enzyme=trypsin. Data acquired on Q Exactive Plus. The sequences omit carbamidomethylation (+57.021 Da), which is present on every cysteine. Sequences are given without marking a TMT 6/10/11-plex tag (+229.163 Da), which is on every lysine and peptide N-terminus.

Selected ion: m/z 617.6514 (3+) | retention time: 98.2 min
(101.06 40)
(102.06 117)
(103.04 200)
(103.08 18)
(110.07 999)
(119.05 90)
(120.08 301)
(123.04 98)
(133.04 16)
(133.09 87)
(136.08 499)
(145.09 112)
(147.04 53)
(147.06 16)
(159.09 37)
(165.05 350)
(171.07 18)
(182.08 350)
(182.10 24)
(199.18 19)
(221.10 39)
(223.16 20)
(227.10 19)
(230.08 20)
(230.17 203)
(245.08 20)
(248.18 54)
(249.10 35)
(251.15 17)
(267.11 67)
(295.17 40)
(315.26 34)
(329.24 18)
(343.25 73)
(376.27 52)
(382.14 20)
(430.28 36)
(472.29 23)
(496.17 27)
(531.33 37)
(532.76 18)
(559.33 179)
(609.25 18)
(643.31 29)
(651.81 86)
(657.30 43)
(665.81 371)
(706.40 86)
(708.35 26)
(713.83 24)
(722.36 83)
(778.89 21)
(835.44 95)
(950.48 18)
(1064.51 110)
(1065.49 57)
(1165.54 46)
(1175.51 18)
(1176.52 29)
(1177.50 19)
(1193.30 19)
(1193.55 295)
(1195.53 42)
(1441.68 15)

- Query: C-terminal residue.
  Tyrosine [Y].

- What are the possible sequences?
  ISEFENDEHIILY (prob. 99%)

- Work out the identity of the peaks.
  182.08,y1
295.17,y2
343.25,b1
430.28,b2
559.33,b3
706.40,b4
835.44,b5
1064.51,b7
1193.55,b8
665.81,b9 2+
722.36,b10 2+
778.89,b11 2+
1176.52,b8-NH3
657.30,b9-NH3 2+
713.83,b10-NH3 2+
315.26,a1
531.33,a3
223.16,int. HI-CO
230.08,int. ND
245.08,int. DE
249.10,int. EH-H2O
251.15,int. HI
267.11,int. EH
382.14,int. DEH
102.06,imm E
110.07,imm H
120.08,imm F
136.08,imm Y
230.17,tag ion